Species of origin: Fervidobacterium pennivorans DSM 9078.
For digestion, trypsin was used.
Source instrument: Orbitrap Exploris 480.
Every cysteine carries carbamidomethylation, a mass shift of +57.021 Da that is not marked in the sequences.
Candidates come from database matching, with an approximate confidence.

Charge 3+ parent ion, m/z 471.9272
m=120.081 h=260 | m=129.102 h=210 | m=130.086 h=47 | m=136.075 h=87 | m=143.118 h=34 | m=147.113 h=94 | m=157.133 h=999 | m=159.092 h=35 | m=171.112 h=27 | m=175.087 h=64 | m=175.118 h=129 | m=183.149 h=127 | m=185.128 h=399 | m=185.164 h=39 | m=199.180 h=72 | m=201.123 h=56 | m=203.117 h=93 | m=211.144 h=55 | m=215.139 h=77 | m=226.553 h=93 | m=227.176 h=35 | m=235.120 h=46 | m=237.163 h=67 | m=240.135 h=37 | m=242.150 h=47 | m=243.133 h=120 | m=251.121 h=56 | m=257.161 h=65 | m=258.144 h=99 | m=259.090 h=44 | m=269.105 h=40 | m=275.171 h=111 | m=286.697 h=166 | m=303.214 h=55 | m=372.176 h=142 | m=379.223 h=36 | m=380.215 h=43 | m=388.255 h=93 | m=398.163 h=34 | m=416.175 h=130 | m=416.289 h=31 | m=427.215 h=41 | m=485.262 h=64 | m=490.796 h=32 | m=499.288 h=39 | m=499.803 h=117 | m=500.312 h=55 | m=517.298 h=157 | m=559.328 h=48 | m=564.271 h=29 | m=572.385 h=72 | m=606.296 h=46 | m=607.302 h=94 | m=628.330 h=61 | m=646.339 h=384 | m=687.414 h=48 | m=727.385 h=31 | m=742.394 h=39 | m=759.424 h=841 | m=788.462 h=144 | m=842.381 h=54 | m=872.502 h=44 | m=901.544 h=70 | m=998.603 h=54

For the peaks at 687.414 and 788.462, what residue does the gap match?
For a gap of 101.048, the match is threonine (T), with residue mass 101.048.

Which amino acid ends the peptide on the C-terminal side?
Arginine (R).

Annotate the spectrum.
ion	m/z
imm F	120.081
y1	175.118
y4(2+)	237.163
a2	251.121
y5(2+)	286.697
y2	303.214
y10(3+)	379.223
b3-18	398.163
b3	416.175
int PLTD	427.215
y9-18(2+)	490.796
y9(2+)	499.803
y10-18(2+)	559.328
y5	572.385
y6	687.414
y7	788.462
b7	842.381
y8	901.544
y9	998.603

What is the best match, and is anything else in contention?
{"FMHPLTDVGIKR": "confident, 99%"}